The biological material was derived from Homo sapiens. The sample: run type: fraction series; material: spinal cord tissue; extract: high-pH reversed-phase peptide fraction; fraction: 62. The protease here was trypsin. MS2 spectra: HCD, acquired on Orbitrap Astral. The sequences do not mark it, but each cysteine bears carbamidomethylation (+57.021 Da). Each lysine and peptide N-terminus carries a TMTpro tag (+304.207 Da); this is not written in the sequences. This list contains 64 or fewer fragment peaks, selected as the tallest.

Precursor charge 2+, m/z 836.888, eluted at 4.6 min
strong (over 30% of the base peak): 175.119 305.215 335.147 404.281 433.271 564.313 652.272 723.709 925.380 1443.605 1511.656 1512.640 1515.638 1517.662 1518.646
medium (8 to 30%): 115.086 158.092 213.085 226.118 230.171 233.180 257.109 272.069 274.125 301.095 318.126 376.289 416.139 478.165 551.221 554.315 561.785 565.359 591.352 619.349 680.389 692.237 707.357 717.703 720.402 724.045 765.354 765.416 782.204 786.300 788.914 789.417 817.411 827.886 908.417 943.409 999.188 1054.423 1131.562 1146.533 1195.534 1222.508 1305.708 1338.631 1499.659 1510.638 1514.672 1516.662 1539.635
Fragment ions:
y1 +R	175.119
y2 +C	335.147
y4 +SE	551.221
y5 +T	652.272
y6 +L	765.354
y7 +C	925.380
y8 +E	1054.423
b1 +Q	433.271
b2 +W	619.349
b4 +EC	908.417
b8	1338.631
y1-17	158.092
y2-17	318.126
y9-18	1222.508
a2	591.352
a3	720.402
prec-18^2+	827.886
cleaved tag	305.215
Proposed peptide: QWECLTSECR
Probability: 99%
Formula: C63[13C]7H110N18[15N]2O23S2; Calculated mass: 1671.7670 Da